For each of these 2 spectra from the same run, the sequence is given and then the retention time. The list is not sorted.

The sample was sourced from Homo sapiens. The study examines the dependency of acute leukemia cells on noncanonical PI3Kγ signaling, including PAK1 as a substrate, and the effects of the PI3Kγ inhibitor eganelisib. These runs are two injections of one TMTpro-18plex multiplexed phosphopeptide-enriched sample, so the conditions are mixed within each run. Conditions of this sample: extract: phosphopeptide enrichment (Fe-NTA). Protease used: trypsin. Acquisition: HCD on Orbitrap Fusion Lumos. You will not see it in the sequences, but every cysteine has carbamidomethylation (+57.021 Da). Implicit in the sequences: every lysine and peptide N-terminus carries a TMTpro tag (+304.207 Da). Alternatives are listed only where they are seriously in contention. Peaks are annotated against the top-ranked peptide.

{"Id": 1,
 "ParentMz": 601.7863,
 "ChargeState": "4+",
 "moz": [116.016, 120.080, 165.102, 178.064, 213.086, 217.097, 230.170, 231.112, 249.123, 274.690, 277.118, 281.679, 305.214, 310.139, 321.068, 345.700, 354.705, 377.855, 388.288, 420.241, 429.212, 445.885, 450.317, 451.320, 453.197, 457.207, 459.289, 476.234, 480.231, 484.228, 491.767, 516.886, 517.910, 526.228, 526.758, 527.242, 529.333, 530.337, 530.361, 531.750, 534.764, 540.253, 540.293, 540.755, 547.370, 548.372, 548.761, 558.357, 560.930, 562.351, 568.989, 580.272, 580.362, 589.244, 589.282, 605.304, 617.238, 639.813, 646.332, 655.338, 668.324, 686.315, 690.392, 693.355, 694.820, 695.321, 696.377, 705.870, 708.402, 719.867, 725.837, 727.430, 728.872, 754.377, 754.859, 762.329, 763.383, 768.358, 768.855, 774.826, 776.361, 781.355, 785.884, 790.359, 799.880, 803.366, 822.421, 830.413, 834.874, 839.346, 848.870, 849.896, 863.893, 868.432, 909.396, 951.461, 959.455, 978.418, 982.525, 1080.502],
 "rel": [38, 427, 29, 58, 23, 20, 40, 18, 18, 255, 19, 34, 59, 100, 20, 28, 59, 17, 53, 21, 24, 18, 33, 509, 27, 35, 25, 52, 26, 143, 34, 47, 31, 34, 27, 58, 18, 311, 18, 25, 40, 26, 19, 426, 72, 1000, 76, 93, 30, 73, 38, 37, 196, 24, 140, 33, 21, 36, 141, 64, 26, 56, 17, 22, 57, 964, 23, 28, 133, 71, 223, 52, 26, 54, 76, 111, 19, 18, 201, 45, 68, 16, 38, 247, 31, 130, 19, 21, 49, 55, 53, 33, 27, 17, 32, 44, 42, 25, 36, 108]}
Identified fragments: F immonium at 120.080, internal PD at 213.086, y2^2 at 274.690, cleaved tag at 305.214, internal PPD at 310.139, internal CC at 321.068, y3^2 at 354.705, y1 at 451.320, internal PPEE at 453.197, internal PPDF at 457.207, b5^2 at 476.234, b6-H3PO4^2 at 491.767, b2-H3PO4 at 530.337, y2-H2O at 530.361, b6-H2O^2 at 531.750, b7-H3PO4^2 at 540.293, b6^2 at 540.755, y2 at 548.372, b7-H2O^2 at 580.272, b7^2 at 589.282, internal PPDFC at 617.238, b9-H3PO4^2 at 646.332, b9-H2O^2 at 686.315, y3-H2O at 690.392, b9^2 at 695.321, y3 at 708.402, b10-H3PO4^2 at 719.867, b10^2 at 768.855, b11-H3PO4^2 at 799.880, b4 at 822.421, b11^2 at 848.870, y4 at 868.432, b5 at 951.461, b6-H3PO4 at 982.525, b6 at 1080.502
Shortlist:
* RS[Phospho]PPEEPPDFCCPK (99%)
Eluted at 41.7 min

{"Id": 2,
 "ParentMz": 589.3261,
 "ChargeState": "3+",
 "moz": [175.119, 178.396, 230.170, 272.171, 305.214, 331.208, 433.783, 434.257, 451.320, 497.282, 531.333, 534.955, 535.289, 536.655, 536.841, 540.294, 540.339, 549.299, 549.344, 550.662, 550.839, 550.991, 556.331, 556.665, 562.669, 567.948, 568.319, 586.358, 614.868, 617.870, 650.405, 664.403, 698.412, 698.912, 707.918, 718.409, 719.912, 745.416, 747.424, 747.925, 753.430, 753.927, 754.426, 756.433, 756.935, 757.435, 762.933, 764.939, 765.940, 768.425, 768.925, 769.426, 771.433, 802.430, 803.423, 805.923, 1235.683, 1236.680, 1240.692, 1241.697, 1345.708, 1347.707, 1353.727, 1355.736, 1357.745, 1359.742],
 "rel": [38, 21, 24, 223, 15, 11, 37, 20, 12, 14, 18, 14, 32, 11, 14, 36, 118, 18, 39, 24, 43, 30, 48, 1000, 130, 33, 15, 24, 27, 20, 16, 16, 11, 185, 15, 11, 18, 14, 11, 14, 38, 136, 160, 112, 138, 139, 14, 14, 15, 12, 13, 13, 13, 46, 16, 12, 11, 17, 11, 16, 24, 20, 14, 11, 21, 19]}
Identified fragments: y1 at 175.119, y2 at 272.171, cleaved tag at 305.214, b2^2 at 433.783, b1 at 434.257, y5-H3PO4 at 497.282, b4^2 at 550.839, prec-H3PO4^3 at 556.665, y6-H3PO4 at 568.319, b5^2 at 586.358, b6^2 at 614.868, y9-H3PO4^2 at 617.870, b7^2 at 664.403, b8-H3PO4^2 at 698.912, y8-H3PO4 at 802.430
Shortlist:
* EKPHAGVS[Phospho]PR (99%)
Eluted at 14.8 min